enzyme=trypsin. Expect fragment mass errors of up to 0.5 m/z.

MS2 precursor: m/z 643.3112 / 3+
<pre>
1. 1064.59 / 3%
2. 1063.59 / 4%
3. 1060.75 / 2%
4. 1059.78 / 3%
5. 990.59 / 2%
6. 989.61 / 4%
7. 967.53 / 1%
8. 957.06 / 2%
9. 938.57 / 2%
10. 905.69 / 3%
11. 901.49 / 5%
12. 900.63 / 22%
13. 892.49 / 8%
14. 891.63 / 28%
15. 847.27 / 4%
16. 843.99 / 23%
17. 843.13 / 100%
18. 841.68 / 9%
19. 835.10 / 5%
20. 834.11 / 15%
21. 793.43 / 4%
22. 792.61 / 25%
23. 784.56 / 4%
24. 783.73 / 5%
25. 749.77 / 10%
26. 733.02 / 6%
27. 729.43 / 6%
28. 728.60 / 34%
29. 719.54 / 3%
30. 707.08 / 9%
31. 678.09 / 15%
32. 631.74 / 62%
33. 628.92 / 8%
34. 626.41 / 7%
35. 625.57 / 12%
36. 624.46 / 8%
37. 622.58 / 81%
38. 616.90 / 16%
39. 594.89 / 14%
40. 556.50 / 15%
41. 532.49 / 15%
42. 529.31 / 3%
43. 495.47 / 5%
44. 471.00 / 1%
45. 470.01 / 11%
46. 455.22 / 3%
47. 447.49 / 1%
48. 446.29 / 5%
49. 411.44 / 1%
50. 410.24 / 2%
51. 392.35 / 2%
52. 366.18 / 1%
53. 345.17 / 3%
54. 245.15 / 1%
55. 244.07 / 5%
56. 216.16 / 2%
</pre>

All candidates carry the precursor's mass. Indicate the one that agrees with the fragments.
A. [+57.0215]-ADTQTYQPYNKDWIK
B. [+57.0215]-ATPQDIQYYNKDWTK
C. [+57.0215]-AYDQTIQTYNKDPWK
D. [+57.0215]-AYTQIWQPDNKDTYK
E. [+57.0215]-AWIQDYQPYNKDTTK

[+57.0215]-ADTQTYQPYNKDWIK, option A.

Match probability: 0.85
What each peak is: b2 = 244.07, b3 = 345.17, y3 = 446.29, y3 M+1 = 447.49, b4-H2O = 455.22, y8 2+ = 532.49, y10 2+ = 678.09, y11 2+ = 728.60, b12-H2O 2+ = 733.02, y12 2+ = 792.61, y13-H2O 2+ = 834.11, y13 2+ = 843.13, b7-H2O = 847.27, b14 2+ or y14-H2O 2+ = 891.63, y14 2+ = 900.63, y8 = 1063.59, y8 M+1 = 1064.59